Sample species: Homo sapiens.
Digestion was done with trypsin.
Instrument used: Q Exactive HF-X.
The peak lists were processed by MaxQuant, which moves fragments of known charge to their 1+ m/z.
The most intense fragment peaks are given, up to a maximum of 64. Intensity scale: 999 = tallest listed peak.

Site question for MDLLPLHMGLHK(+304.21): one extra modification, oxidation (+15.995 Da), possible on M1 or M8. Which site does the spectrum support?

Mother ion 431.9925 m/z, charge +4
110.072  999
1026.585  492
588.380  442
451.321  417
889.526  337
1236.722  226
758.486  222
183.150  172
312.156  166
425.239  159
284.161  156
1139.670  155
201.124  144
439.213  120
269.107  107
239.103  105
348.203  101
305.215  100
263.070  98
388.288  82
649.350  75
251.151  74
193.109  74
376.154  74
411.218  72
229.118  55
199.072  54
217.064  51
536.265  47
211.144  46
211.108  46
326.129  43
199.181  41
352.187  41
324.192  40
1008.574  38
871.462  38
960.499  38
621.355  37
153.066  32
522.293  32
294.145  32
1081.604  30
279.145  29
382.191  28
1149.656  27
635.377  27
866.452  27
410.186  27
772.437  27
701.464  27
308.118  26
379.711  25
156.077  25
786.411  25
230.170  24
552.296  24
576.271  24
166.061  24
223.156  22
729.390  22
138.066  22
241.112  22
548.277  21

Take y5 at 889.526, y6 at 1026.585 and y8 at 1236.722: this evidence fits M1 and not M8. The location is M1: M(+15.99)DLLPLHMGLHK(+304.21).

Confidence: very strong, 99%
Peak labels: 451.32 -> y1 | 588.38 -> y2 | 701.46 -> y3 | 758.49 -> y4 | 889.53 -> y5 | 1026.59 -> y6 | 1139.67 -> y7 | 1236.72 -> y8 | 263.07 -> b2 | 376.15 -> b3 | 199.07 -> b2-CH4SO | 312.16 -> b3-CH4SO | 425.24 -> b4-CH4SO | 522.29 -> b5-CH4SO | 635.38 -> b6-CH4SO | 772.44 -> b7-CH4SO | 960.50 -> b9-CH4SO | 183.15 -> internal LP-CO | 201.12 -> internal DL-CO | 211.14 -> internal LP | 223.16 -> internal LH-CO | 229.12 -> internal DL | 241.11 -> internal HM-CO | 251.15 -> internal LH | 269.11 -> internal HM | 326.13 -> internal HMG | 348.20 -> internal PLH | 382.19 -> internal LHM | 439.21 -> internal LHMG | 536.27 -> internal PLHMG | 649.35 -> internal PLHMGL | 110.07 -> imm. H | 305.22 -> cleaved tag